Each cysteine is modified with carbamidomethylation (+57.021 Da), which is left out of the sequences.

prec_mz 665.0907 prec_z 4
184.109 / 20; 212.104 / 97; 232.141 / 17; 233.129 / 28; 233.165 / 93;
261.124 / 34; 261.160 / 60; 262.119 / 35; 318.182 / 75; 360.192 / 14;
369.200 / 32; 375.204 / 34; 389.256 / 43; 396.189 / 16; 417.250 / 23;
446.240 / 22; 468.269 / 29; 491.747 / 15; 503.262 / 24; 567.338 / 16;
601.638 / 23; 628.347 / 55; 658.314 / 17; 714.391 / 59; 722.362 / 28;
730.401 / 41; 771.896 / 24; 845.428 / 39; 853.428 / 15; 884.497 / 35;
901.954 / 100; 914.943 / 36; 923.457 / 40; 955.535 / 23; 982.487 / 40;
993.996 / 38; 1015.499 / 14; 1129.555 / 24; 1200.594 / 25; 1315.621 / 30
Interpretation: unknown
Observed mass: 2656.334 Da

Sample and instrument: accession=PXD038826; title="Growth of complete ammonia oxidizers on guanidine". Sample: Candidatus Nitrospira inopinata. The peptides come from proteins digested with trypsin. Instrument and fragmentation method: Q Exactive HF, HCD.